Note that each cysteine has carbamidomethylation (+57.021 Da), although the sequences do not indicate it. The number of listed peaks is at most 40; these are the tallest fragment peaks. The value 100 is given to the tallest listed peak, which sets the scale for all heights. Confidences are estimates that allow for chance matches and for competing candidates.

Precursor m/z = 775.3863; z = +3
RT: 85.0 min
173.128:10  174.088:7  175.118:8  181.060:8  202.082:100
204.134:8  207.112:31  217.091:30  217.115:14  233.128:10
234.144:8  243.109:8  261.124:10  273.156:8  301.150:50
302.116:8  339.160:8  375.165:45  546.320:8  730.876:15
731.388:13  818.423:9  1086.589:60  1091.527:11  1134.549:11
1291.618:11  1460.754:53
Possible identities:
1. SNVMMTSIPYNPGWTVKVDGK - 0.90
Modifications: none
Molecular formula: C103H162N26O31S2
Calculated mass: 2323.1341 Da
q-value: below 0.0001
Species: Streptococcus mutans
Stretches of unproven order: S1-N2, M4-I8, P9-N11, P12-V16, K17-D19, G20-K21
Ions assigned: 204.13 = y2, 546.32 = y5, 1086.59 = y10, 1460.75 = y13, 730.88 = y13++, 202.08 = b2, 301.15 = b3, 174.09 = a2, 273.16 = a3, 233.13 = internal PY-CO, 261.12 = internal PY, 375.17 = internal PYN

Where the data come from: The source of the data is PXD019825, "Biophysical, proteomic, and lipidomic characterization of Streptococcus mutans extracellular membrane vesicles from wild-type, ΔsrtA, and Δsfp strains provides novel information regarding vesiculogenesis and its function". Biological source: Streptococcus mutans serotype C. Protein cleavage by trypsin. Measured on Q Exactive HF.